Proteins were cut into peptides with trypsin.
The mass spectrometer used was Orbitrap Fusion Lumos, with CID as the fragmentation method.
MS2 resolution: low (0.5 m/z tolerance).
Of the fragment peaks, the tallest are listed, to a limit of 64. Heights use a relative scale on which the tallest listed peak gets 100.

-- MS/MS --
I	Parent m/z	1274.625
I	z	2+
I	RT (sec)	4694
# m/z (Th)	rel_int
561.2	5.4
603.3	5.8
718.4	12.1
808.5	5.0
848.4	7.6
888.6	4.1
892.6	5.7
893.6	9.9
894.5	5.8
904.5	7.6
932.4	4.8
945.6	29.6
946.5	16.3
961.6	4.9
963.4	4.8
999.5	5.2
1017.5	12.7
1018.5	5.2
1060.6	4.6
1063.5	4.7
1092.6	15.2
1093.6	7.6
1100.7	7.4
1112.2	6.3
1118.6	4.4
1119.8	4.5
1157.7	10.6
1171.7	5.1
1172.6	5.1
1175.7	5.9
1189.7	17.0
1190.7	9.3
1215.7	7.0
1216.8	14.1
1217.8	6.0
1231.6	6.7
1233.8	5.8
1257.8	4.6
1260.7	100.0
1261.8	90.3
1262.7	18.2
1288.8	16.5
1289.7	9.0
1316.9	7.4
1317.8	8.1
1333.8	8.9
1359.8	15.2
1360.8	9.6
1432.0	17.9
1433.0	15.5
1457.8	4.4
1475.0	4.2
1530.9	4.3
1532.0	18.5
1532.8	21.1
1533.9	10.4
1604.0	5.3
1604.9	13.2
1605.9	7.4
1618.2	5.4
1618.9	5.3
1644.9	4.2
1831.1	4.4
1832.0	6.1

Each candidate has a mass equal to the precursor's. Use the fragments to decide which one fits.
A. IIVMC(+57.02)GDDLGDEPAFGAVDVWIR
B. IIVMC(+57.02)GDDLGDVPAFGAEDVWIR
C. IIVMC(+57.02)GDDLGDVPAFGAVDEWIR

C
The matched b and y ions number 9 for A, 15 for B and 18 for C.

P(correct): 90%
Assignments:
ion	m/z
y4	603.3
y5	718.4
y7	888.6
b8	904.5
y8	945.6
y8 iso1	946.5
b9-H2O	999.5
b9	1017.5
b9 iso1	1018.5
y9	1092.6
y9 iso1	1093.6
y20(2+)	1112.2
b11-H2O	1171.7
b11-NH3	1172.6
b11	1189.7
b11 iso1	1190.7
y11	1260.7
y11 iso1	1261.8
b12	1288.8
b12 iso1	1289.7
y12	1359.8
y12 iso1	1360.8
y13-NH3	1457.8
y13	1475.0
y14	1532.0
y14 iso1	1532.8
b15	1604.0
y15	1644.9
b18	1831.1
b18 iso1	1832.0